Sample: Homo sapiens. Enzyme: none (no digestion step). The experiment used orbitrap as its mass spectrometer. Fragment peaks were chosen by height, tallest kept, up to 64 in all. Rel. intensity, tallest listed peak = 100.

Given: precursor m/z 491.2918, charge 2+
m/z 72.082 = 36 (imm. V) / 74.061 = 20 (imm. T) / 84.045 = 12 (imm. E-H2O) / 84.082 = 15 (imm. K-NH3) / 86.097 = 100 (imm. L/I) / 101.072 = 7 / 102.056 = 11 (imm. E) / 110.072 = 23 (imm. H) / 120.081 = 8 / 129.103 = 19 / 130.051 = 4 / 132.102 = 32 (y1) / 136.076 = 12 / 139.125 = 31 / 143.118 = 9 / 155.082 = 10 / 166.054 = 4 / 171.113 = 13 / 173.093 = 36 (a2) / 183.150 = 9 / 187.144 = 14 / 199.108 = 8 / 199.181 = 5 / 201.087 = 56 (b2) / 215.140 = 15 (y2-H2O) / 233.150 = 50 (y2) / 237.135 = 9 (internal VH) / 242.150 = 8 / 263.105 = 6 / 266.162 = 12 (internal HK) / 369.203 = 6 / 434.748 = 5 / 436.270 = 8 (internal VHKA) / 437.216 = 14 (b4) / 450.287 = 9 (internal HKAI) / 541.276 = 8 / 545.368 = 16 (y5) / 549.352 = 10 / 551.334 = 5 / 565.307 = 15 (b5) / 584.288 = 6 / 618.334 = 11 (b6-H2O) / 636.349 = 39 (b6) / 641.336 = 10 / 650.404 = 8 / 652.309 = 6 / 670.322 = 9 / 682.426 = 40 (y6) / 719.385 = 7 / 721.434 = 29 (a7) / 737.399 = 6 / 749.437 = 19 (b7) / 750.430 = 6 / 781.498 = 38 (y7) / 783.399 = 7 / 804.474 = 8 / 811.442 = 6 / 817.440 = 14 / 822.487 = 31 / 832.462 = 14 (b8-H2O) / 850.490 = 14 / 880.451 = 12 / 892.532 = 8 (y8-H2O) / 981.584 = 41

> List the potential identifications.
AEVHKAITI (99%)

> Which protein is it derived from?
Dyslexia-associated protein KIAA0319-like protein (KIAA0319L, Q8IZA0), residues 221 to 229.

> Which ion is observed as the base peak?
Assignment for m/z 86.097: imm. L/I, i.e. the immonium ion of leucine or isoleucine.

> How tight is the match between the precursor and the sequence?
We calculate m/z 491.2900, so the error is +3.6 ppm.